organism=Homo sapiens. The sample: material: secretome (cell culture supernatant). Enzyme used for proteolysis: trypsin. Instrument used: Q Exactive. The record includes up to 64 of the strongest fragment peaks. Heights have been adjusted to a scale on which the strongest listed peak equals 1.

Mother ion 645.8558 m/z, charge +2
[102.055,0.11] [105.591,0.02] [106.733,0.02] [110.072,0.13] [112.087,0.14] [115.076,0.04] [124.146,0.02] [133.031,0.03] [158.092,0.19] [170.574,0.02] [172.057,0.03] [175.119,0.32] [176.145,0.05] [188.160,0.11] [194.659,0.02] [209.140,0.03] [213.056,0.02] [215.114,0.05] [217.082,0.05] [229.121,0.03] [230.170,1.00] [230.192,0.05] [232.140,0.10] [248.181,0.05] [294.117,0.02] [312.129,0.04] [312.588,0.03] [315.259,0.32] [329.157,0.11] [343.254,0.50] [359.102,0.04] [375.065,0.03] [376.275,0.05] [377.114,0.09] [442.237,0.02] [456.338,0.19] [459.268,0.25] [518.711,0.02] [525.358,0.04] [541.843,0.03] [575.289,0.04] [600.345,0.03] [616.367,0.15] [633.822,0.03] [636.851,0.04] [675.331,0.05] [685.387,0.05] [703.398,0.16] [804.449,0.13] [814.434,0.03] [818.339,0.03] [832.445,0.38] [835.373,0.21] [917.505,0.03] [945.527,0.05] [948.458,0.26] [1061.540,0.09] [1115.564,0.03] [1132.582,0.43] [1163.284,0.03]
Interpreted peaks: [(102.06, "immonium E"), (112.09, "immonium R-NH3"), (158.09, "y1-NH3"), (175.12, "y1"), (215.11, "y2-NH3"), (217.08, "SE internal"), (230.17, "whole tag"), (232.14, "y2"), (315.26, "a1"), (329.16, "y3-NH3"), (343.25, "b1"), (359.10, "C[+57.0215]SE-H2O internal"), (377.11, "C[+57.0215]SE internal"), (442.24, "y4-NH3"), (456.34, "b2"), (459.27, "y4"), (616.37, "b3"), (636.85, "precursor-H2O++"), (685.39, "b4-H2O"), (703.40, "b4"), (804.45, "a5"), (814.43, "b5-H2O"), (818.34, "y7-NH3"), (832.45, "b5"), (835.37, "y7"), (945.53, "b6"), (948.46, "y8")]
Match: [+229.1629]-LIC[+57.0215]SELNGR (prob. 0.99)
Mass error: +0.5 ppm
Share of listed intensity explained: 75%
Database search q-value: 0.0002
Protein match: Calsyntenin-1 (CLSTN1, O94985)
Location: 792-800
Taxon: Homo sapiens
Order taken from the database: none